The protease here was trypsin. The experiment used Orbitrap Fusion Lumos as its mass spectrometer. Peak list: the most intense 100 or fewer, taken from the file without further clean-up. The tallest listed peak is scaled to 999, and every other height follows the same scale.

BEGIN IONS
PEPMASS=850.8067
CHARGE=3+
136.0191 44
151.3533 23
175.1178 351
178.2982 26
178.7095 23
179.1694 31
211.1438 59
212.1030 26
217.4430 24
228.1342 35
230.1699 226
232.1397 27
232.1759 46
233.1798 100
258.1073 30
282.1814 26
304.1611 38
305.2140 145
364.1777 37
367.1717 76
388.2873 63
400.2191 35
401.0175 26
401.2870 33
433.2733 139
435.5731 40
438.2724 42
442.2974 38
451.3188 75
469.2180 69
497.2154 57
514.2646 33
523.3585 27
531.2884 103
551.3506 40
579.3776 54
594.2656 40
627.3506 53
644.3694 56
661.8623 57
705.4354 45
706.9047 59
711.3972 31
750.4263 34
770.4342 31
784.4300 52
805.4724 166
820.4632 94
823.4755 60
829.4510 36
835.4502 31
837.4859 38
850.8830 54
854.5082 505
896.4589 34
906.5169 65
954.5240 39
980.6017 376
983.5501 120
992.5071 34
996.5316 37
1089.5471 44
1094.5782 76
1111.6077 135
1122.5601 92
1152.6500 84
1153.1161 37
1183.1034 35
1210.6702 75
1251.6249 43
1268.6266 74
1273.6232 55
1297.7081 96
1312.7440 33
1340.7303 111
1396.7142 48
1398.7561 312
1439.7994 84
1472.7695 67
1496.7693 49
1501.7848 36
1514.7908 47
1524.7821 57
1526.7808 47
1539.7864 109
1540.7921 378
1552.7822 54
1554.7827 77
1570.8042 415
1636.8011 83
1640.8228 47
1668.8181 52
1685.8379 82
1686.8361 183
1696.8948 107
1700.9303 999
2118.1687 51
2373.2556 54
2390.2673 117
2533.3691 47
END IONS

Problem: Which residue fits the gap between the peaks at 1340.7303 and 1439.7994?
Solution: A gap of 99.0691 fits valine (V), residue mass 99.0684.

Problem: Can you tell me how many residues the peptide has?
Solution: 17 residues long.

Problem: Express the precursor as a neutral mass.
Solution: The m/z less the proton mass (1.00728), all multiplied by 3, is 2549.398 Da.

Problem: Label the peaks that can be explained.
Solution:
| m/z | ion |
|---|---|
| 175.1178 | y1 |
| 304.1611 | y2 |
| 531.2884 | y4 |
| 644.3694 | y5 |
| 854.5082 | y7 |
| 983.5501 | y8 |
| 1111.6077 | y9 |
| 1210.6702 | y10 |
| 1297.7081 | y11 |
| 1398.7561 | y12 |
| 1570.8042 | y14 |
| 1685.8379 | y15 |
| 433.2733 | b1 |
| 980.6017 | b3 |
| 1152.6500 | b5 |
| 627.3506 | b6++ |
| 1340.7303 | b7 |
| 1439.7994 | b8 |
| 784.4300 | b9++ |
| 1696.8948 | b10 |
| 400.2191 | y3-NH3 |
| 514.2646 | y4-NH3 |
| 837.4859 | y7-NH3 |
| 1094.5782 | y9-NH3 |
| 1496.7693 | y13-NH3 |
| 1552.7822 | y14-H2O |
| 1668.8181 | y15-NH3 |
| 661.8623 | b7-H2O++ |
| 711.3972 | b8-H2O++ |
| 211.1438 | internal PL |
| 228.1342 | internal VQ |
| 258.1073 | internal QE |
| 438.2724 | internal PLLN |
| 551.3506 | internal PLLNL |
| 305.2140 | tag ion |

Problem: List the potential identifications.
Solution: (+304.21)-QK(+304.21)N(+0.98)GDTSVQEPLLNLER
Conf.: 99%
Lower-ranked matches: none in contention

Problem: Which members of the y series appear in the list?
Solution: y1, y2, y4, y5, y7, y8, y9, y10, y11, y12, y14 and y15.

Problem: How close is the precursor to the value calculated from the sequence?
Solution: Error in ppm: +1.4 (calculated m/z 850.8055).

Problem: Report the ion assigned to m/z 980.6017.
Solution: m/z 980.6017 is identified as b3, representing the first 3 residues (QKN), charge 1+.